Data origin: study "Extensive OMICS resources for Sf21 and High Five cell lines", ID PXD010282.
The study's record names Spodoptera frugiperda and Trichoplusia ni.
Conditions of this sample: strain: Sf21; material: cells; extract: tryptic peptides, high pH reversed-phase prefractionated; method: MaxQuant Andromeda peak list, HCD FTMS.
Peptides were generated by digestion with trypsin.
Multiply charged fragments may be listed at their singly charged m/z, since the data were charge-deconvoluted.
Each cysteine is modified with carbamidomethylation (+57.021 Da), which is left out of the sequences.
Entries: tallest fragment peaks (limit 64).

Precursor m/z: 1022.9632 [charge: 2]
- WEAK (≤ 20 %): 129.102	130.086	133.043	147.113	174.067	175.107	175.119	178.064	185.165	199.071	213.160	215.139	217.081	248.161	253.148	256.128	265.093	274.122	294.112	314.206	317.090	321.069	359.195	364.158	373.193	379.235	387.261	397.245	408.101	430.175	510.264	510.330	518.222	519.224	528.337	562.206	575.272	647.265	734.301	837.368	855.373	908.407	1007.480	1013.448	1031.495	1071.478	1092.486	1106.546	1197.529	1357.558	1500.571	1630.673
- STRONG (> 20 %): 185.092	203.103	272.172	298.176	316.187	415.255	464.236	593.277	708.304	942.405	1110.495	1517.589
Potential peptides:
1. TTIVICCSPASFN(+0.98)ESETK - almost certain, 99%
Mods: deamidation on N13 | Molecular formula: C85H137N21O33S2 | Bonds covered: 15 of 17 | Stretches of unproven order: S15-E16
Matched peaks: 129.102 is y1-H2O | 130.086 is y1-NH3 | 133.043 is Imm-C(cam) | 147.113 is y1 | 175.107 is a2 | 185.092 is b2-H2O | 185.165 is int(IV-CO) | 199.071 is int(ES-H2O) | 203.103 is b2 | 213.160 is int(IV) | 215.139 is int(TI) | 217.081 is int(ES) | 248.161 is y2 | 256.128 is int(SPA) | 274.122 is int(IC) | 298.176 is b3-H2O | 314.206 is int(TIV) | 316.187 is b3 | 321.069 is int(CC) | 359.195 is y3-H2O | 373.193 is int(VIC) | 387.261 is a4 | 397.245 is b4-H2O | 408.101 is int(CCS) | 415.255 is b4 | 464.236 is y4 | 510.330 is b5-H2O | 518.222 is int(PASFN(+0.98)) | 528.337 is b5 | 575.272 is y5-H2O | 593.277 is y5 | 647.265 is int(PASFN(+0.98)E) | 708.304 is y6 | 837.368 is y7-H2O | 855.373 is y7 | 942.405 is y8 | 1013.448 is y9 | 1092.486 is y10-H2O | 1110.495 is y10 | 1197.529 is y11 | 1357.558 is y12 | 1500.571 is y13-NH3 | 1517.589 is y13 | 1630.673 is y14